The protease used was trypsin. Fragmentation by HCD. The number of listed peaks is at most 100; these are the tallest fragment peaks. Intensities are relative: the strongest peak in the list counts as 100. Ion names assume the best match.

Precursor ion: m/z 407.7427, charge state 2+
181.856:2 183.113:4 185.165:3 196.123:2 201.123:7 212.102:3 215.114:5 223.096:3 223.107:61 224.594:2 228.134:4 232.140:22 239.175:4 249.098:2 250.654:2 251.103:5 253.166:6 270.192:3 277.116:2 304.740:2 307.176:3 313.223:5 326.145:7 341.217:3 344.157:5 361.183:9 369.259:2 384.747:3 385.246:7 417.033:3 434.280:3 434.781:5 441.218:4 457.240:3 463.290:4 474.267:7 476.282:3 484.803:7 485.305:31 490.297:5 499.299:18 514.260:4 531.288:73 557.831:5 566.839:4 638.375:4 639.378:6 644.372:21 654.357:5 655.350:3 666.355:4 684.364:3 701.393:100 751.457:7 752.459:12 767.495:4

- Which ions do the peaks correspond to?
  215.114 is y2-NH3; 228.134 is internal GLG; 232.140 is y2; 313.223 is a4; 341.217 is b4; 344.157 is y3-NH3; 361.183 is y3; 457.240 is y4-NH3; 474.267 is y4; 514.260 is y5-NH3; 531.288 is y5; 644.372 is y6; 684.364 is y7-NH3; 701.393 is y7

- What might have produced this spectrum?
  1. IGLGLEGR (0.99)

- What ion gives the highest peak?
  The ion y7 gives the peak at m/z 701.393; it corresponds to the last 7 residues (GLGLEGR), charge 1+.

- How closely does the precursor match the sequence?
  Taking 407.7427 as the calculated m/z, the error equals 0.0 ppm.

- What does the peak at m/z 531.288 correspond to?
  For m/z 531.288, the assignment is y5: the last 5 residues (GLEGR), charge 1+.

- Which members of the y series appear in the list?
  y2, y3, y4, y5, y6 and y7.